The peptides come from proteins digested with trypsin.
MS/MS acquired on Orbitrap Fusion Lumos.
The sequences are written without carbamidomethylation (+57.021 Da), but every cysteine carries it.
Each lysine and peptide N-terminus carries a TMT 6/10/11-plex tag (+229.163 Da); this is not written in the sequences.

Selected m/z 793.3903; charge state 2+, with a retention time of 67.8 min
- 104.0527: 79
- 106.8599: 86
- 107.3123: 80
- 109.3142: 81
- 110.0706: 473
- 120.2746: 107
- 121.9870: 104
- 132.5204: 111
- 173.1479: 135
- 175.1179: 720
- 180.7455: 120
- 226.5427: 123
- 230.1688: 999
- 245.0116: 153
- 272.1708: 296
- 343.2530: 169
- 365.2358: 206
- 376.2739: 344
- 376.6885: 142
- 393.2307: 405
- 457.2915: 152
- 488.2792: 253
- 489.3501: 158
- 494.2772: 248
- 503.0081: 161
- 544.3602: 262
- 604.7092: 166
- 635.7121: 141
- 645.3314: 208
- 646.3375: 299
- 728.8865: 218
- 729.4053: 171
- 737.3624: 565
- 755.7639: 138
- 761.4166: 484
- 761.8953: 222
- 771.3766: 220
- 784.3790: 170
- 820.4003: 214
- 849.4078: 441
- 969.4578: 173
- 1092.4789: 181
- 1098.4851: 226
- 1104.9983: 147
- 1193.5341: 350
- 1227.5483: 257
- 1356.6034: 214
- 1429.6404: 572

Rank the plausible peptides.
* YTQDTMEEALR: firm

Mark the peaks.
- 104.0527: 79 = imm. M
- 106.8599: 86 = n/a
- 107.3123: 80 = n/a
- 109.3142: 81 = n/a
- 110.0706: 473 = n/a
- 120.2746: 107 = n/a
- 121.9870: 104 = n/a
- 132.5204: 111 = n/a
- 173.1479: 135 = n/a
- 175.1179: 720 = y1+
- 180.7455: 120 = n/a
- 226.5427: 123 = n/a
- 230.1688: 999 = intact tag
- 245.0116: 153 = n/a
- 272.1708: 296 = n/a
- 343.2530: 169 = n/a
- 365.2358: 206 = a1+
- 376.2739: 344 = n/a
- 376.6885: 142 = n/a
- 393.2307: 405 = b1+
- 457.2915: 152 = n/a
- 488.2792: 253 = y4+
- 489.3501: 158 = n/a
- 494.2772: 248 = b2+
- 503.0081: 161 = n/a
- 544.3602: 262 = n/a
- 604.7092: 166 = n/a
- 635.7121: 141 = n/a
- 645.3314: 208 = n/a
- 646.3375: 299 = n/a
- 728.8865: 218 = n/a
- 729.4053: 171 = n/a
- 737.3624: 565 = b4+
- 755.7639: 138 = n/a
- 761.4166: 484 = n/a
- 761.8953: 222 = n/a
- 771.3766: 220 = n/a
- 784.3790: 170 = precursor-H2O++
- 820.4003: 214 = b5-H2O+
- 849.4078: 441 = y7+
- 969.4578: 173 = n/a
- 1092.4789: 181 = n/a
- 1098.4851: 226 = b7+
- 1104.9983: 147 = n/a
- 1193.5341: 350 = y10+
- 1227.5483: 257 = n/a
- 1356.6034: 214 = n/a
- 1429.6404: 572 = n/a

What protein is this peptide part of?
von Willebrand factor A domain containing 5A (VWA5A, A0ABI7Z450), residues 345 to 355.

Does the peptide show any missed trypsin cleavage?
None present.